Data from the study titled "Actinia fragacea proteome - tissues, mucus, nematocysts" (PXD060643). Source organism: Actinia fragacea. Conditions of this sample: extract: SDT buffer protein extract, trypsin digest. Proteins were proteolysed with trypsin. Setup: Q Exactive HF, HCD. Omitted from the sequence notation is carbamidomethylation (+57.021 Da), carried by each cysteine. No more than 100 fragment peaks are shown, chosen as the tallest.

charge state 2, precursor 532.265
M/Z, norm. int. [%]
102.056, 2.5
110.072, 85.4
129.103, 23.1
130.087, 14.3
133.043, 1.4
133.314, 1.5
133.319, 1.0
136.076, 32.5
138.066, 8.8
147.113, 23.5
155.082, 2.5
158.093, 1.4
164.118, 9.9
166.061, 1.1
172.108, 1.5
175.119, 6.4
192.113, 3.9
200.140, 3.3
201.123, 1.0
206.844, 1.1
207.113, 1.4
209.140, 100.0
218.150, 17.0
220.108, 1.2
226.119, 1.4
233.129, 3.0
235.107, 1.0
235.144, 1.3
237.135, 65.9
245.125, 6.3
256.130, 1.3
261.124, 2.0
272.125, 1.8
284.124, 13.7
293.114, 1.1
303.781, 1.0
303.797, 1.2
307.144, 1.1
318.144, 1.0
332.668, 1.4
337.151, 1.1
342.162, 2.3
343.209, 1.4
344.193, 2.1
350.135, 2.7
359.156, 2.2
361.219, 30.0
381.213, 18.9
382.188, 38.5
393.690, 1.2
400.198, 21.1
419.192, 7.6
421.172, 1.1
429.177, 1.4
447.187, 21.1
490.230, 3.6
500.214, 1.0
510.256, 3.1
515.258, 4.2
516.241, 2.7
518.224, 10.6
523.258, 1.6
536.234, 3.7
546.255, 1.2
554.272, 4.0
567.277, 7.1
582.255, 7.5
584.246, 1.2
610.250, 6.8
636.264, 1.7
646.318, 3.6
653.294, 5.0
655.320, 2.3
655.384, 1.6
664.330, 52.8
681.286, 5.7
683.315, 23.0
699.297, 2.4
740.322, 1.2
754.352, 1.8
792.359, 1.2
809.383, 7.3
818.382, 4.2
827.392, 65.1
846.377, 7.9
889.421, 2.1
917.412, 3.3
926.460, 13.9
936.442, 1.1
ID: HVYPGEYAK (confidence 0.99)
Chemical formula: C50H70N12O14
Matched intensity: 82%
From protein: Uncharacterized protein LOC116290838 (LOC116290838, A0A6P8HMD9)
Position in protein: 84-92
What each peak is: {"imm E": 102.056, "imm H": 110.072, "y1-H2O": 129.103, "y1-NH3": 130.087, "imm Y": 136.076, "y1": 147.113, "internal PG": 155.082, "y2-H2O": 200.140, "y2-NH3": 201.123, "internal YA-CO": 207.113, "a2": 209.140, "y2": 218.150, "internal YP-CO": 233.129, "internal YA": 235.107, "b2": 237.135, "internal YP": 261.124, "internal PGE": 284.124, "internal EY": 293.114, "internal YPG": 318.144, "y6++": 332.668, "b6++": 342.162, "internal GEY": 350.135, "y3": 381.213, "b3-H2O": 382.188, "b3": 400.198, "internal GEYA": 421.172, "internal YPGE": 447.187, "y4": 510.256, "internal PGEYA": 518.224, "precursor-H2O++": 523.258, "b5": 554.272, "y5": 567.277, "y6-H2O": 646.318, "a6": 655.320, "y6": 664.330, "b6": 683.315, "y7-H2O": 809.383, "a7": 818.382, "y7": 827.392, "b7": 846.377, "a8": 889.421, "b8": 917.412, "y8": 926.460}